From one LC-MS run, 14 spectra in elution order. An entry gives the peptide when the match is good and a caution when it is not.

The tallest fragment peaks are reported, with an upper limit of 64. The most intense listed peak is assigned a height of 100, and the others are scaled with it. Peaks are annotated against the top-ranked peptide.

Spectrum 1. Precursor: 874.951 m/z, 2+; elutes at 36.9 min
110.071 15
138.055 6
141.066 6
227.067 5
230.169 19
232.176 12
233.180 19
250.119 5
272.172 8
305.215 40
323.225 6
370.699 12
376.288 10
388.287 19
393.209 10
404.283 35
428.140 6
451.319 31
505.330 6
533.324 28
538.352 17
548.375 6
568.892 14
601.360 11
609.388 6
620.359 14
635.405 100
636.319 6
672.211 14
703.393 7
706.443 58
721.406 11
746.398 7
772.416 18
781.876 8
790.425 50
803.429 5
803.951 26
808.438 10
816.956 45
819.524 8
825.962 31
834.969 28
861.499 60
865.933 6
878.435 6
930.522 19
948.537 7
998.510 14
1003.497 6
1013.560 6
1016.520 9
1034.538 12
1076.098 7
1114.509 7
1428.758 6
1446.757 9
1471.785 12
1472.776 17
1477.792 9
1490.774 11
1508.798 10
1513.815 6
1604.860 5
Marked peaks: y1 at 451.32, y2 at 538.35, y3 at 635.41, y5 at 861.50, b1 at 404.28, b2 at 533.32, b3 at 620.36, b4 at 721.41, b7 at 1114.51, y6-H3PO4 at 930.52, b4-H2O at 703.39, b5-H3PO4 at 790.43, b7-H3PO4 at 1016.52, a1 at 376.29, a2 at 505.33, parent-H3PO4(2+) at 825.96, whole tag at 305.22
Shortlist:
1. [TMTpro]-VESTS[Phospho]PEPSK[TMTpro], probability 0.98
Chemical formula: C60[13C]14H124N13[15N]4O28P
Theoretical neutral mass: 1747.8890 Da

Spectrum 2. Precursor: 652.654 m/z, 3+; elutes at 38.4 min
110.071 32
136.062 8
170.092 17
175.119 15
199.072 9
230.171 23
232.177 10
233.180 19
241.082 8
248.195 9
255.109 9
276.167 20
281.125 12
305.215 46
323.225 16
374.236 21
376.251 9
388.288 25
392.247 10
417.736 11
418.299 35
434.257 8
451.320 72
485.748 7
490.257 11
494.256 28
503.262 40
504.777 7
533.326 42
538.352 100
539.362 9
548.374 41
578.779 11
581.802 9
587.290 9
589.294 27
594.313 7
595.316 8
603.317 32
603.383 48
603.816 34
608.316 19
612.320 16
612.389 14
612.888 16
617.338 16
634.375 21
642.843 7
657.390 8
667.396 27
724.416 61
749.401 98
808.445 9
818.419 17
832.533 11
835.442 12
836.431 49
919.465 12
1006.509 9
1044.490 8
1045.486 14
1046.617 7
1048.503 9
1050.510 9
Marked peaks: y1 at 451.32, y2 at 538.35, y3 at 667.40, y4 at 724.42, b1 at 418.30, b2 at 533.33, b3 at 634.38, b4 at 749.40, b5 at 836.43, y5-NH3 at 835.44, y5-H2O(2+) at 417.74, b5-H2O at 818.42, b6-H2O at 919.47, b7-H3PO4 at 1006.51, whole tag at 305.22
Shortlist:
1. [TMTpro]-IDTDSTS[Phospho]QGESK[TMTpro], probability 0.80
2. [TMTpro]-IDTDST[Phospho]SQGESK[TMTpro], probability 0.15
3. [TMTpro]-IDTDS[Phospho]TSQGESK[TMTpro], probability 0.05
The doubt is over which residue is modified.

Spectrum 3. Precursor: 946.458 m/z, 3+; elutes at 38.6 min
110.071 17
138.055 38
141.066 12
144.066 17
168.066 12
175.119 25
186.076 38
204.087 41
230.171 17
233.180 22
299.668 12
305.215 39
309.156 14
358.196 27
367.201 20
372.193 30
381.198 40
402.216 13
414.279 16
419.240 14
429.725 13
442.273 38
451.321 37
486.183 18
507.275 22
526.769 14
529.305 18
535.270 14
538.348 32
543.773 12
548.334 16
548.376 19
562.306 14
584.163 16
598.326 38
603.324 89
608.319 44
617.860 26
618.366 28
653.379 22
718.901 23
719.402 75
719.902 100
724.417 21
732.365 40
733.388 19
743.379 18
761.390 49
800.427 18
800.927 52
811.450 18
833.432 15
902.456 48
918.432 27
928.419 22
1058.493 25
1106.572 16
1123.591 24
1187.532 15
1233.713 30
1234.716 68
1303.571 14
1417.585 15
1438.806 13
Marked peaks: y1 at 451.32, y2 at 538.35, y3 at 653.38, y4 at 724.42, y5 at 811.45, y8 at 1123.59, y8(2+) at 562.31, b2 at 507.28, b3 at 608.32, b5 at 833.43, y8-NH3 at 1106.57, b6-H3PO4 at 902.46, whole tag at 305.22
Shortlist:
1. [TMTpro]-SDTPQS[Phospho]PSLNSSQPTNSADSK[TMTpro] as its M+1 isotope, probability 0.95
Chemical formula: C101[13C]14H189N28[15N]4O48P
Theoretical neutral mass: 2835.3421 Da

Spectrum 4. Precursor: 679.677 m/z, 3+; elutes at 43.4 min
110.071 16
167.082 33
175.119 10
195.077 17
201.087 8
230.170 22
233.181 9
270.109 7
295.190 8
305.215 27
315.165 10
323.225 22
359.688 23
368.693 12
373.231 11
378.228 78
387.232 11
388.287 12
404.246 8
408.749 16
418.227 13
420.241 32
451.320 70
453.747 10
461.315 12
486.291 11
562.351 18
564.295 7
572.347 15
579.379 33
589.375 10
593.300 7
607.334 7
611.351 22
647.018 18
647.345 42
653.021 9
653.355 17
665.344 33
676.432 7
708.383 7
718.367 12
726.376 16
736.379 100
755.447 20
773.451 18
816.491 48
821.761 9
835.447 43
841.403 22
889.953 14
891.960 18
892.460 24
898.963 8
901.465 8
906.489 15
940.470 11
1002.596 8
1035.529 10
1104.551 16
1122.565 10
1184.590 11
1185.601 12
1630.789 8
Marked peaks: y1 at 451.32, y2 at 611.35, y3 at 726.38, y4 at 841.40, y5 at 940.47, y7 at 1184.59, b1 at 461.32, b2 at 589.38, b2(2+) at 295.19, b2-NH3 at 572.35, b4-H3PO4 at 755.45, b4-H3PO4(2+) at 378.23, b8-H3PO4(2+) at 607.33, parent-H3PO4(3+) at 647.02, whole tag at 305.22, y7 iso1 at 1185.60
Shortlist:
1. [TMTpro]-RQPS[Phospho]PFVDDC[Carbamidomethyl]K[TMTpro], probability 0.99
Chemical formula: C73[13C]14H140N19[15N]4O28PS
Theoretical neutral mass: 2036.0048 Da

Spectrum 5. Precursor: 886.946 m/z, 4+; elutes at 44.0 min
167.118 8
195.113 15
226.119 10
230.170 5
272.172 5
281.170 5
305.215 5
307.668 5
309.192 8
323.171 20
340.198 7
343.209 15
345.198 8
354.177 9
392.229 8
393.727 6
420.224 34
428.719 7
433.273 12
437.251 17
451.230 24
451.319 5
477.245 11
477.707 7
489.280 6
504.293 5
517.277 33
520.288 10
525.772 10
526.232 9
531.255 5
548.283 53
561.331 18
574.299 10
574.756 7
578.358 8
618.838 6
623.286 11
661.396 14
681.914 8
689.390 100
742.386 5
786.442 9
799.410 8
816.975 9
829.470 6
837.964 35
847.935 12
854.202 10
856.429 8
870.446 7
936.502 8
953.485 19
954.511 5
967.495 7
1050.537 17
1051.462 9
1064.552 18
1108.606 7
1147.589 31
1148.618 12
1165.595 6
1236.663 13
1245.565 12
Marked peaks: y3 at 343.21, y8(2+) at 477.71, y9 at 1051.46, y9(2+) at 526.23, y10(2+) at 574.76, y11 at 1245.57, y11(2+) at 623.29, b1 at 433.27, b2 at 561.33, b3 at 689.39, b4 at 786.44, b7 at 1108.61, b8 at 1236.66, y8-H3PO4 at 856.43, y8-H3PO4(2+) at 428.72, y9-H3PO4 at 953.49, y9-H3PO4(2+) at 477.25, y10-H3PO4 at 1050.54, y10-H3PO4(2+) at 525.77, y11-H3PO4 at 1147.59, y11-H3PO4(2+) at 574.30, y15-H3PO4(2+) at 799.41, y16-H3PO4(2+) at 847.94, a3 at 661.40, internal-PP-CO at 167.12, internal-PP at 195.11, internal-QP at 226.12, internal-QPP at 323.17, internal-QQP at 354.18, internal-QPPP at 420.22, internal-QQPP at 451.23, internal-PPPPQ at 517.28, internal-PPPQQ at 548.28, whole tag at 305.22
Shortlist:
1. [TMTpro]-QQQPPPQQPPPPQPPPQQPPPPPSYS[Phospho]PAR, probability 0.80
2. [TMTpro]-QQQPPPQQPPPPQPPPQQPPPPPS[Phospho]YSPAR, probability 0.10
The doubt is over which residue is modified.

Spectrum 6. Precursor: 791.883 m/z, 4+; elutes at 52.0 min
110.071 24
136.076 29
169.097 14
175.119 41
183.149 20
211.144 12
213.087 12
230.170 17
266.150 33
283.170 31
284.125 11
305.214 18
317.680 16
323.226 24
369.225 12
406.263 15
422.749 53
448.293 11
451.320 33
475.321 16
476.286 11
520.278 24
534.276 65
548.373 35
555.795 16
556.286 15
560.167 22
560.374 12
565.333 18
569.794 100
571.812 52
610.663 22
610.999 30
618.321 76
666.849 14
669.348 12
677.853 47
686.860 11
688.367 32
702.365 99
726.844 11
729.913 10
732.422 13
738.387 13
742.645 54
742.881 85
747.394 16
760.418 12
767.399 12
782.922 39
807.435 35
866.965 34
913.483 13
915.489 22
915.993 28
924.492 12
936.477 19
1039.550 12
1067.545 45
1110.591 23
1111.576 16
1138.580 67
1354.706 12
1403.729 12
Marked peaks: y1 at 175.12, y4 at 565.33, y4(2+) at 283.17, b6 at 1067.55, b6(2+) at 534.28, b7 at 1138.58, b7(2+) at 569.79, b8(2+) at 618.32, b9(2+) at 666.85, b10 at 1403.73, b10(2+) at 702.37, b12(2+) at 807.44, b14(2+) at 913.48, y5-H3PO4(2+) at 317.68, y7-H3PO4(2+) at 422.75, y13-H3PO4(2+) at 726.84, a6 at 1039.55, a7 at 1110.59, internal-AP at 169.10, internal-PL-CO at 183.15, internal-PL at 211.14, internal-PD at 213.09, internal-APP at 266.15, internal-PDA at 284.13, internal-PPAPL at 476.29, Imm-H at 110.07, whole tag at 305.21
Shortlist:
1. [TMTpro]-RDFTNEAPPAPLPDASAS[Phospho]PLS[Phospho]PHRR as its M+1 isotope, probability 0.80
2. [TMTpro]-RDFTNEAPPAPLPDAS[Phospho]ASPLS[Phospho]PHRR as its M+1 isotope, probability 0.10
The doubt is over which residue is modified.

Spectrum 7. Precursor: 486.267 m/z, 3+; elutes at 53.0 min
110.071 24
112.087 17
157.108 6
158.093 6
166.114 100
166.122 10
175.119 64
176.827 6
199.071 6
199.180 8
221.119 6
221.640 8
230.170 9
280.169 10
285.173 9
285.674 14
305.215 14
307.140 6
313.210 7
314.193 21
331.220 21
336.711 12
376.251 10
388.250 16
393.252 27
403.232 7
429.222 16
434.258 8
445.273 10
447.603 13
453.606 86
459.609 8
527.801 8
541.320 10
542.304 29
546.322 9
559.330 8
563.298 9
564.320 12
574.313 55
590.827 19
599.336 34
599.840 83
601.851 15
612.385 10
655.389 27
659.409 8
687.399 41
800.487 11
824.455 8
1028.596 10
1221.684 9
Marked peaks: y1 at 175.12, y2 at 331.22, y2(2+) at 166.11, y4 at 559.33, y4(2+) at 280.17, y5(2+) at 336.71, y6(2+) at 393.25, b1 at 376.25, y1-H2O at 157.11, y1-NH3 at 158.09, y2-H2O at 313.21, y2-NH3 at 314.19, y3-NH3 at 429.22, y4-H2O at 541.32, y4-NH3 at 542.30, y5-NH3 at 655.39, b2-H3PO4 at 445.27, b3-H3PO4 at 574.31, b4-H3PO4 at 687.40, b5-H3PO4 at 800.49, b7-H3PO4 at 1028.60, parent-H3PO4(3+) at 453.61, Imm-R-NH3 at 112.09, whole tag at 305.22
Shortlist:
1. [TMTpro]-AS[Phospho]ELLLDRR, probability 0.99
Chemical formula: C53[13C]7H107N16[15N]2O21P
Theoretical neutral mass: 1455.7771 Da

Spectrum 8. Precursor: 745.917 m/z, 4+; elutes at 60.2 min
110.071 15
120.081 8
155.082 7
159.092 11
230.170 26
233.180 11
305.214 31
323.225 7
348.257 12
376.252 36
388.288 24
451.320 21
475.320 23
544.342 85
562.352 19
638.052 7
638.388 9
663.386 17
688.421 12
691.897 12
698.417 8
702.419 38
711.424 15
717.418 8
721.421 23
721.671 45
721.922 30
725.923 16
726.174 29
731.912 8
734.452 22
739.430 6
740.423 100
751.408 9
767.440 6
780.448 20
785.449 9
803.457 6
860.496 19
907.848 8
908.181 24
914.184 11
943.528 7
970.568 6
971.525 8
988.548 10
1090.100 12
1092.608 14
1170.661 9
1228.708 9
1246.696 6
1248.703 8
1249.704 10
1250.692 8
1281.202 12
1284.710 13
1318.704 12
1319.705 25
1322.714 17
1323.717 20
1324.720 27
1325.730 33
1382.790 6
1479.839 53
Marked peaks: y1 at 451.32, y3 at 734.45, y8 at 1228.71, y9(2+) at 663.39, y10 at 1382.79, y10(2+) at 691.90, y11 at 1479.84, y11(2+) at 740.42, y12(3+) at 638.05, y16(3+) at 780.45, b1 at 376.25, b2 at 475.32, b8(2+) at 751.41, y11-NH3(2+) at 731.91, b3-H3PO4 at 544.34, b5-H3PO4 at 698.42, b6-H3PO4 at 785.45, b7-H3PO4 at 971.53, b8-H3PO4(2+) at 702.42, a1 at 348.26, parent-H3PO4(4+) at 721.42, internal-PG at 155.08, internal-PGSWK[TMTpro] at 860.50, Imm-W at 159.09, whole tag at 305.21, y12(3+) iso1 at 638.39, parent-H3PO4(4+) iso1 at 721.67, parent-H3PO4(4+) iso2 at 721.92
Shortlist:
1. [TMTpro]-AVS[Phospho]PGSWK[TMTpro]PGPPGSPRPWK[TMTpro], probability 0.65
2. [TMTpro]-AVSPGS[Phospho]WK[TMTpro]PGPPGSPRPWK[TMTpro], probability 0.30
The doubt is over which residue is modified.

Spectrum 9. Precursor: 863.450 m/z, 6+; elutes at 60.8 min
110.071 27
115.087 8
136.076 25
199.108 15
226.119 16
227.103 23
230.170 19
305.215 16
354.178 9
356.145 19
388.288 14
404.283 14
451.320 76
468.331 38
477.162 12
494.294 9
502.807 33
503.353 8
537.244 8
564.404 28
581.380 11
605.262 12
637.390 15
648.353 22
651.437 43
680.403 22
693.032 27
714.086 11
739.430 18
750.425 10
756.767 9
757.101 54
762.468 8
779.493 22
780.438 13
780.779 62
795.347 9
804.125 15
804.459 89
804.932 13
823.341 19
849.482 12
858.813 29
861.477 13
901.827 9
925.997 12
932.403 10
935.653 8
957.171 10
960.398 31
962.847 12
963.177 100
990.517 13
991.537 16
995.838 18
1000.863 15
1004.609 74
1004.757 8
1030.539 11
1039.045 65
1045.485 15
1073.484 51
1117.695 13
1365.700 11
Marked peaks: y1 at 451.32, y2 at 564.40, y3 at 651.44, y4 at 779.49, y6 at 1004.61, y6(2+) at 502.81, y7 at 1117.70, y11(2+) at 804.93, y12(2+) at 861.48, y13(2+) at 926.00, y14(2+) at 990.52, y15(2+) at 1039.05, y15(3+) at 693.03, b1 at 404.28, b2 at 503.35, b3 at 935.65, b3(2+) at 468.33, b5(2+) at 581.38, b8(2+) at 739.43, b9(3+) at 637.39, b10(3+) at 680.40, b11(3+) at 714.09, b12(3+) at 757.10, b13(3+) at 780.78, b14(3+) at 804.46, b15(3+) at 858.81, b16(3+) at 901.83, b18(3+) at 995.84, y4-NH3 at 762.47, y6-NH3(2+) at 494.29, y15-NH3(2+) at 1030.54, internal-PE-CO at 199.11, internal-PQ at 226.12, internal-PE at 227.10, internal-PQQ at 354.18, internal-PEE at 356.15, Imm-H at 110.07, Imm-Y at 136.08, whole tag at 305.22
Shortlist:
1. [TMTpro]-VVK[TMTpro]PESNDK[TMTpro]ETEAAYES[Phospho]DIPEELC[Carbamidomethyl]GHHLPQQSLK[TMTpro] as its M+1 isotope, probability 0.50
2. [TMTpro]-VVK[TMTpro]PESNDK[TMTpro]ET[Phospho]EAAYESDIPEELC[Carbamidomethyl]GHHLPQQSLK[TMTpro] as its M+1 isotope, probability 0.25
3. [TMTpro]-VVK[TMTpro]PES[Phospho]NDK[TMTpro]ETEAAYESDIPEELC[Carbamidomethyl]GHHLPQQSLK[TMTpro] as its M+1 isotope, probability 0.10
4. [TMTpro]-VVK[TMTpro]PESNDK[TMTpro]ETEAAY[Phospho]ESDIPEELC[Carbamidomethyl]GHHLPQQSLK[TMTpro] as its M+1 isotope, probability 0.10
The doubt is over which residue is modified.

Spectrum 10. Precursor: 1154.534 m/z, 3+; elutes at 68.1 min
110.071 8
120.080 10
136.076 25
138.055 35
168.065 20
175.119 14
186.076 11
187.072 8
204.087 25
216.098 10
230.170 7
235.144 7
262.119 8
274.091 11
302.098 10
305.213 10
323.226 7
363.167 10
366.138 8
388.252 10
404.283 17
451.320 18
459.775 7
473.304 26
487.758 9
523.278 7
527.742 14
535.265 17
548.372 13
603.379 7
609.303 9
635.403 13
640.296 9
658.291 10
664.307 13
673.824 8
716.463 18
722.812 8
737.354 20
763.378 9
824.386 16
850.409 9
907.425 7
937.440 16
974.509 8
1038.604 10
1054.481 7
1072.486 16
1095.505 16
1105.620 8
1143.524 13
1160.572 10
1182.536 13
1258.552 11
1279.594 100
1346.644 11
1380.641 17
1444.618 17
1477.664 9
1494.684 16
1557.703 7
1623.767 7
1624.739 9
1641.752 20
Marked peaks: y1 at 175.12, y4 at 535.27, y5 at 664.31, y6 at 763.38, y7 at 850.41, y8 at 937.44, y10 at 1095.51, y11 at 1182.54, y12 at 1279.59, y12(2+) at 640.30, y13 at 1380.64, y14 at 1494.68, y15 at 1641.75, b1 at 404.28, b7 at 1072.49, b8 at 1143.52, b9 at 1258.55, b11 at 1444.62, b12 at 1557.70, y14-NH3 at 1477.66, y15-NH3 at 1624.74, b2-H3PO4 at 473.30, b4-H2O at 737.35, b5-H2O at 824.39, b7-H3PO4 at 974.51, b7-H2O at 1054.48, b9-H3PO4 at 1160.57, b11-H3PO4 at 1346.64, internal-AD at 187.07, internal-NT at 216.10, internal-FN at 262.12, internal-DGE at 302.10, internal-FNT at 363.17, Imm-F at 120.08, Imm-Y at 136.08, whole tag at 305.21
Shortlist:
1. [TMTpro]-VS[Phospho]PSSTEADGELYVFNTPSGTSSVETQMR as its M+1 isotope, probability 0.95
Chemical formula: C137[13C]7H228N35[15N]2O57PS
Theoretical neutral mass: 3459.5714 Da

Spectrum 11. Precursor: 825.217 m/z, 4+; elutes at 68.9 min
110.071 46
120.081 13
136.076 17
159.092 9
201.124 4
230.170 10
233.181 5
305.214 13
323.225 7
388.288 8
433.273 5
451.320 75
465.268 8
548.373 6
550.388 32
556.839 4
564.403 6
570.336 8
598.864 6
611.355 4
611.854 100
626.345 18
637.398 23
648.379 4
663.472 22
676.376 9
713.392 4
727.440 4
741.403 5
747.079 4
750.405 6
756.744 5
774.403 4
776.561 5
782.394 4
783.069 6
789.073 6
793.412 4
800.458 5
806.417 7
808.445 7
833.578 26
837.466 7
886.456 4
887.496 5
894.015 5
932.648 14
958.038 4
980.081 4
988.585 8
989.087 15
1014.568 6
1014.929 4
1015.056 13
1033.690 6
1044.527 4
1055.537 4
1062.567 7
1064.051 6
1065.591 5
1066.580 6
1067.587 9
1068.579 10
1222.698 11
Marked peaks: y1 at 451.32, y2 at 550.39, y3 at 663.47, y4 at 776.56, y5 at 833.58, y6 at 932.65, y7 at 1033.69, y17(2+) at 988.59, b1 at 433.27, b3 at 676.38, b5(2+) at 465.27, b7(2+) at 570.34, b11(2+) at 793.41, b8-H3PO4 at 1222.70, b8-H3PO4(2+) at 611.85, a3 at 648.38, internal-TV at 201.12, Imm-H at 110.07, Imm-W at 159.09, whole tag at 305.21, y17(2+) iso1 at 989.09
Shortlist:
1. [TMTpro]-QGWPRPLT[Phospho]PPAAGGLQNHTVGIIVK[TMTpro] as its M+2 isotope, probability 0.95
Chemical formula: C135[13C]14H242N37[15N]4O40P
Theoretical neutral mass: 3294.8251 Da

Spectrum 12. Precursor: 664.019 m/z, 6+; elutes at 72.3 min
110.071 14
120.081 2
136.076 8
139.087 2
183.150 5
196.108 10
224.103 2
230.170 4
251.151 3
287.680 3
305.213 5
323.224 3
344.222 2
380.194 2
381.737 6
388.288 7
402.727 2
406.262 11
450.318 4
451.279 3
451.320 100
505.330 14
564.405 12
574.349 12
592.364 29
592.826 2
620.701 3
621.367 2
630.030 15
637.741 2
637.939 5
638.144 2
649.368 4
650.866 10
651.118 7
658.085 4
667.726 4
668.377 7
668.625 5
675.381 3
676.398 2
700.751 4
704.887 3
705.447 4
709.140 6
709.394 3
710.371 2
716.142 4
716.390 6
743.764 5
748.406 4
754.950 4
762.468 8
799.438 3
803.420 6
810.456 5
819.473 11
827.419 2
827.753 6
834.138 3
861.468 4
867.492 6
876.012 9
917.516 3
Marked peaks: y1 at 451.32, b3 at 592.36, b8(2+) at 754.95, b9(2+) at 819.47, b16(3+) at 799.44, b3-H2O at 574.35, b9-H2O(2+) at 810.46, a2 at 451.28, internal-DQK[TMTpro] at 676.40, Imm-H at 110.07, Imm-Y at 136.08, whole tag at 305.21
Shortlist:
1. [TMTpro]-SSLQLDQK[TMTpro]EDSQSRQGGYSM[Oxidation]HQLQGNK[TMTpro] as its M+1 isotope, probability 0.25
2. [TMTpro]-SSLQLDQK[TMTpro]EDSQSRQGGYSM[Oxidation]HQLQGN[Deamidated]K[TMTpro], probability 0.05
The extra dalton could be deamidation or an isotope peak.

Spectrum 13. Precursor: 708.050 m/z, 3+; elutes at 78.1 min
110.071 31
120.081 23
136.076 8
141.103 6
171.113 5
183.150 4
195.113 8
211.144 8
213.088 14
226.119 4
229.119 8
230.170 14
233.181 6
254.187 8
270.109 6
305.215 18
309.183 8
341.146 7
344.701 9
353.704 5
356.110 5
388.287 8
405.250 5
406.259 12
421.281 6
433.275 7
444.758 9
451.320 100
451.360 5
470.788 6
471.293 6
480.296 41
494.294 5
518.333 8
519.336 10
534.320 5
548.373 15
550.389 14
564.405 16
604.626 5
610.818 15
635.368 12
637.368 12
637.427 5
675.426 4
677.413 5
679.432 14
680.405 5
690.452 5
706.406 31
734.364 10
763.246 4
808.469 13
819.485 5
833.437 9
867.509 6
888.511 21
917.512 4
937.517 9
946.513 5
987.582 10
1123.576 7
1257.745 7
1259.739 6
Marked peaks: y1 at 451.32, y2 at 564.41, y3 at 679.43, y4 at 808.47, y5 at 937.52, b1 at 406.26, b2 at 534.32, b3 at 635.37, b4 at 706.41, b5 at 819.49, b6-H3PO4 at 888.51, b7-H3PO4 at 987.58, whole tag at 305.22
Shortlist:
1. [TMTpro]-TQTAIS[Phospho]VVEEDLK[TMTpro] as its M+1 isotope, probability 0.99
Chemical formula: C77[13C]14H156N17[15N]4O33P
Theoretical neutral mass: 2120.1263 Da

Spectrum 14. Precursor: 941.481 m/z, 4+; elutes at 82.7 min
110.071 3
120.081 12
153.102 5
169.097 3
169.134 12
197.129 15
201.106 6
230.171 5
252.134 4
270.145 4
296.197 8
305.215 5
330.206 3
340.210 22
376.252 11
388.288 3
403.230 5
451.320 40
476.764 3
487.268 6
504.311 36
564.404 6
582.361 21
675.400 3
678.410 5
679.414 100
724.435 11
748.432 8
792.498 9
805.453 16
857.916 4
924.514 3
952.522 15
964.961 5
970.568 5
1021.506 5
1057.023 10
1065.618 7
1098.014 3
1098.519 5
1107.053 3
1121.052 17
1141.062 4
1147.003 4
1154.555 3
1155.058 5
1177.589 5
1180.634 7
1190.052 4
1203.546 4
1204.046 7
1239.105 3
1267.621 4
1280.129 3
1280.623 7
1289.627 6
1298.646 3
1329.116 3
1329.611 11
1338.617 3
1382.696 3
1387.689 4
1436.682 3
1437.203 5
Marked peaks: y1 at 451.32, y2 at 582.36, y3 at 679.41, y3(2+) at 340.21, y4 at 792.50, b1 at 376.25, b2 at 504.31, b4 at 748.43, b5 at 805.45, b6 at 952.52, b8 at 1180.63, b10 at 1382.70, b17(2+) at 1147.00, b18(2+) at 1203.55, b17-H3PO4(2+) at 1098.01, b18-H3PO4(2+) at 1154.56, b21-H2O(2+) at 1329.12, b21-NH3(2+) at 1329.61, internal-PA at 169.10, internal-PV-CO at 169.13, internal-PV at 197.13, internal-PAT-H2O at 252.13, internal-PAT at 270.15, internal-PVV at 296.20, Imm-F at 120.08, whole tag at 305.22, b17-H3PO4(2+) iso1 at 1098.52, b18-H3PO4(2+) iso1 at 1155.06, b18(2+) iso1 at 1204.05
Shortlist:
1. [TMTpro]-AQPFGFIDSDT[Phospho]DAEEERIPATPVVIPMK[TMTpro] as its M+1 isotope, probability 0.70
2. [TMTpro]-AQPFGFIDS[Phospho]DTDAEEERIPATPVVIPMK[TMTpro] as its M+1 isotope, probability 0.25
The doubt is over which residue is modified.

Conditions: Sample origin: Homo sapiens. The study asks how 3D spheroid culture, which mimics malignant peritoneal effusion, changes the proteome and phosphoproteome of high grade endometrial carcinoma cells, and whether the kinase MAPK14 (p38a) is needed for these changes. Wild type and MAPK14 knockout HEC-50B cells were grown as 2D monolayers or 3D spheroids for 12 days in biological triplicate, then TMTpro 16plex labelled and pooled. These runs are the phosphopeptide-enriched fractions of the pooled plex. Sample details: strain: HEC-50B; material: cells; time: 12 days culture; extract: phosphopeptides (Fe-NTA enrichment); mixed conditions: wild type and MAPK14 knockout, 2D monolayer and 3D spheroid; fraction: 2. Enzyme used for proteolysis: trypsin. Run on Orbitrap Exploris 480, fragmented with HCD.